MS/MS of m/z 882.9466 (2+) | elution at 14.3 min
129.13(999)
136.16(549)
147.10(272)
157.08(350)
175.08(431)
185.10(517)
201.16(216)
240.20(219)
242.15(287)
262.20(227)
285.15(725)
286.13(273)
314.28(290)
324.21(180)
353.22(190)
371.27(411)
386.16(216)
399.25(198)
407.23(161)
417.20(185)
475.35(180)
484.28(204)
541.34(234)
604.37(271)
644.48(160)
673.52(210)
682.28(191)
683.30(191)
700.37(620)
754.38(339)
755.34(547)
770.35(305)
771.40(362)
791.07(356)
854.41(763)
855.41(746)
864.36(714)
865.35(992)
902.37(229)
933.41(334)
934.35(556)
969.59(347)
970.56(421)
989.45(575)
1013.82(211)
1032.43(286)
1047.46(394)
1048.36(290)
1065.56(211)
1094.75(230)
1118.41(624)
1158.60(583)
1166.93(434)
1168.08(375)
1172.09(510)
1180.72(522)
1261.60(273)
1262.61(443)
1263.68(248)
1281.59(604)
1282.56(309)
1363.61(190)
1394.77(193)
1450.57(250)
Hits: {"LKEIYESMAPGENKR": "fairly high"}
Modifications: none
Elemental formula: C76H125N21O25S
Matched intensity: 33%
Backbone bonds with an ion: 10 of 14
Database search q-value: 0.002
Neutral mass: 1763.879 Da
Marked peaks:
129.13(999) ?
136.16(549) imm. Y
147.10(272) ?
157.08(350) y(1)-H2O
175.08(431) y(1)
185.10(517) ?
201.16(216) ?
240.20(219) ?
242.15(287) b(2)
262.20(227) ?
285.15(725) y(2)-H2O
286.13(273) ?
314.28(290) ?
324.21(180) ?
353.22(190) b(3)-H2O
371.27(411) b(3)
386.16(216) y(7)++
399.25(198) y(3)-H2O
407.23(161) ?
417.20(185) y(3)
475.35(180) ?
484.28(204) b(4)
541.34(234) ?
604.37(271) ?
644.48(160) ?
673.52(210) ?
682.28(191) y(6)-H2O
683.30(191) y(6)-NH3
700.37(620) y(6)
754.38(339) ?
755.34(547) ?
770.35(305) ?
771.40(362) y(7)
791.07(356) ?
854.41(763) ?
855.41(746) ?
864.36(714) ?
865.35(992) ?
902.37(229) y(8)
933.41(334) ?
934.35(556) ?
969.59(347) ?
970.56(421) ?
989.45(575) y(9)
1013.82(211) ?
1032.43(286) ?
1047.46(394) ?
1048.36(290) ?
1065.56(211) b(9)
1094.75(230) ?
1118.41(624) y(10)
1158.60(583) ?
1166.93(434) ?
1168.08(375) ?
1172.09(510) ?
1180.72(522) ?
1261.60(273) ?
1262.61(443) ?
1263.68(248) ?
1281.59(604) y(11)
1282.56(309) y(11) isotope
1363.61(190) ?
1394.77(193) y(12)
1450.57(250) ?

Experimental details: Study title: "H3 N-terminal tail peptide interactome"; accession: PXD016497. Species: Xenopus laevis. Sample details: material: egg extract; extract: biotinylated H3.3 N-terminal tail peptide pull-down, streptavidin beads. The sample was digested using trypsin. Precursors were fragmented using HCD; instrument: Orbitrap Fusion. Expect fragment mass errors of up to 0.5 m/z.